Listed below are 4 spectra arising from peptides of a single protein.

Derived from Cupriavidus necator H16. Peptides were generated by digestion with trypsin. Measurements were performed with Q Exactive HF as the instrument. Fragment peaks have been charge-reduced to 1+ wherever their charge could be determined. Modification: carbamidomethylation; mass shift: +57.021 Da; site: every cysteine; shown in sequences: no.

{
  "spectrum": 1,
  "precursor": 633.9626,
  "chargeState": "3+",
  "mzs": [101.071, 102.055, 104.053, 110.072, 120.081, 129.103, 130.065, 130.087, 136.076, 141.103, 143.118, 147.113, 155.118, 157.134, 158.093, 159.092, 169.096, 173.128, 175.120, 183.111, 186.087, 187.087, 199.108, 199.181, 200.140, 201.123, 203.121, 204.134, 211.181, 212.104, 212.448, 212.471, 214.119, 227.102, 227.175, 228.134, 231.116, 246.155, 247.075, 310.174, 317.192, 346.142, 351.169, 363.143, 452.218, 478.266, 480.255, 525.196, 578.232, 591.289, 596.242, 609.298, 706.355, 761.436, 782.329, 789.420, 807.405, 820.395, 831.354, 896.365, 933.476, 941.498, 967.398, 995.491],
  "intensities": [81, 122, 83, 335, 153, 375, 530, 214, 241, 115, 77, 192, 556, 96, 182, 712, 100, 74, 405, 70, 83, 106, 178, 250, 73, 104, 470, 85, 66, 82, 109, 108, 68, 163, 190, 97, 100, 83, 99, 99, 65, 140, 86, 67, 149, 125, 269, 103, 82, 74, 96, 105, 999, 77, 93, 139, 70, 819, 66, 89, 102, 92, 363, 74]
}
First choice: ENHGSAWNAINPEYAAR, near certain
What each peak is: a1 (102.055), Imm-H (110.072), Imm-Y (136.076), y1-NH3 (158.093), Imm-W (159.092), y1 (175.120), int NA (186.087), int PE-CO (199.108), int IN-CO (200.140), int NP (212.104), int PE (227.102), int IN (228.134), y2 (246.155), y3 (317.192), b3-H2O (363.143), y4 (480.255), b5 (525.196), b6-H2O (578.232), y5-H2O (591.289), b6 (596.242), y5 (609.298), y6 (706.355), b7 (782.329), y7 (820.395), b8 (896.365), y8 (933.476), b9 (967.398)

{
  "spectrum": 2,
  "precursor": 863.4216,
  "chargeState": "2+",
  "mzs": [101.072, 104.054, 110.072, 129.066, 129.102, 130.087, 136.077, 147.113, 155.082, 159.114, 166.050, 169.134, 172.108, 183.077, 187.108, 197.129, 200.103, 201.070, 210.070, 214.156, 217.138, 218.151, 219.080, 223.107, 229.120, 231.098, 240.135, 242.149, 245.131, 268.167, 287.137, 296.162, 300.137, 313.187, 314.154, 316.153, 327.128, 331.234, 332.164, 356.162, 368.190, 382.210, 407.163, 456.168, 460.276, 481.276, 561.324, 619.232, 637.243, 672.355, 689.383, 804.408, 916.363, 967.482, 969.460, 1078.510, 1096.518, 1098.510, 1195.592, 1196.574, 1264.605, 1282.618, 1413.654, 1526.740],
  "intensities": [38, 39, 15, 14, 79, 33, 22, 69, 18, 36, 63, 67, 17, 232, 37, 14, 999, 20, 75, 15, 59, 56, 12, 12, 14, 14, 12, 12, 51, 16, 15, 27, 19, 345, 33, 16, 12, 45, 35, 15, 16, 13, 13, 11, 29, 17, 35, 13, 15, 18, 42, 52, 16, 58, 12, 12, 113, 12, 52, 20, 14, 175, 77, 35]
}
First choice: AQLMSVEYDQTELAK, near certain
What each peak is: Imm-Q (101.072), Imm-M (104.054), y1-H2O (129.102), y1-NH3 (130.087), Imm-Y (136.077), y1 (147.113), int SV-CO (159.114), a2 (172.108), b2-NH3 (183.077), int SV (187.108), b2 (200.103), int MS-H2O (201.070), int QL-CO (214.156), int LM-CO (217.138), y2 (218.151), int MS (219.080), int VE (229.120), int TE (231.098), int QL (242.149), int LM (245.131), b3-NH3 (296.162), b3 (313.187), int LMS-H2O (314.154), int SVE (316.153), y3 (331.234), int LMS (332.164), y4 (460.276), y5 (561.324), y6-NH3 (672.355), y6 (689.383), y7 (804.408), y8 (967.482), y9-H2O (1078.510), y9 (1096.518), y10 (1195.592), y11-H2O (1264.605), y11 (1282.618), y12 (1413.654), y13 (1526.740)

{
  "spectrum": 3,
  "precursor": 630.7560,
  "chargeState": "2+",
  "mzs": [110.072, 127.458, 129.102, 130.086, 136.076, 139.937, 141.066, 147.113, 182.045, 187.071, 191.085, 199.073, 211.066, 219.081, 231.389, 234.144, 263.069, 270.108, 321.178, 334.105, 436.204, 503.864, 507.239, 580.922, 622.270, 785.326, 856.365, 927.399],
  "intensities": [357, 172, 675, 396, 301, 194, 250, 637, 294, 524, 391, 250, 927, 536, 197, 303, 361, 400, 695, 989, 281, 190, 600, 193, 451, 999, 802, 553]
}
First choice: ADM[Oxidation]AAYDADSSK, near certain
What each peak is: y1-H2O (129.102), y1-NH3 (130.086), Imm-Y (136.076), y1 (147.113), b2 (187.071), int M[Oxidation]A-CO (191.085), int M[Oxidation]A (219.081), y2 (234.144), int DM[Oxidation] (263.069), b3-CH4SO (270.108), y3 (321.178), b3 (334.105), y4 (436.204), y5 (507.239), y6 (622.270), y7 (785.326), y8 (856.365), y9 (927.399)

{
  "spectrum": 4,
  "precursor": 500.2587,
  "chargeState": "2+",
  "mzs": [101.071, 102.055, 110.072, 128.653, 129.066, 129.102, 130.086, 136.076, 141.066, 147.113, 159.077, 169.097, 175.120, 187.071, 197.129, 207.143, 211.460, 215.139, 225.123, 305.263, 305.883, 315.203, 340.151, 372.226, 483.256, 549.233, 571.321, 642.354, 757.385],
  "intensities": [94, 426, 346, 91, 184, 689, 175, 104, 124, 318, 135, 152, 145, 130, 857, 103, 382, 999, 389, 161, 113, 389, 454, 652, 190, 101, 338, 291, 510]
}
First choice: ELDAAQGPAK, near certain
What each peak is: Imm-Q (101.071), a1 (102.055), y1-H2O (129.102), y1-NH3 (130.086), y1 (147.113), int DA-CO (159.077), int PA (169.097), int DA (187.071), a2 (215.139), b2-H2O (225.123), y3 (315.203), b3-H2O (340.151), y4 (372.226), y5-NH3 (483.256), y6 (571.321), y7 (642.354), y8 (757.385)

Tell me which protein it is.
Isocitrate lyase (iclA, Q0K9L3).

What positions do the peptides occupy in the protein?
ENHGSAWNAINPEYAAR (16-32), ADMAAYDADSSK (55-66), ELDAAQGPAK (151-160), AQLMSVEYDQTELAK (408-422).

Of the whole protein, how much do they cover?
Coverage 10% (54/526 residues).